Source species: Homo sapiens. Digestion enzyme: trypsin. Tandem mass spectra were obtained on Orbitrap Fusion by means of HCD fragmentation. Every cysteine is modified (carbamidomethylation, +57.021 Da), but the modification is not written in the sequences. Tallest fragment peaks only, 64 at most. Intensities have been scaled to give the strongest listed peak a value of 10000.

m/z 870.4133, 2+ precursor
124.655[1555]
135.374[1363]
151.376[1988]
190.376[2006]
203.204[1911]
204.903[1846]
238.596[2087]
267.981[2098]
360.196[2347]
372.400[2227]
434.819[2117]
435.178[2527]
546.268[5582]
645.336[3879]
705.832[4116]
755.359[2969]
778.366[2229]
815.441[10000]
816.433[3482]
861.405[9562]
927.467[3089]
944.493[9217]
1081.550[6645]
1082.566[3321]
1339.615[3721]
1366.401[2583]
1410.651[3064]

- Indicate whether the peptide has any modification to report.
  Nope.

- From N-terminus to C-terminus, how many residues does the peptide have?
  16 residues long.

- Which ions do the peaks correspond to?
  360.20 y3 +GQR, 546.27 y5 +GE, 645.34 y6 +V, 815.44 y8 +GL, 944.49 y9 +E, 1081.55 y10 +H, 1339.62 y12 +EE, 1410.65 y13 +A, 705.83 y13++, 927.47 y9-NH3, 861.41 precursor-H2O++

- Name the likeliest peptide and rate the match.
  ESLAEEHEGLVGEGQR
Confidence: 99%

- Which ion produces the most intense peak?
  m/z 815.441 represents y8, namely the last 8 residues (GLVGEGQR), charge 1+.

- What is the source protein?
  Cleavage and polyadenylation specificity factor subunit 1 (CPSF1, Q10570), residues 167 to 182.

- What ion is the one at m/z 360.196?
  The peak at m/z 360.196 is the ion y3, which here means the last 3 residues (GQR), charge 1+.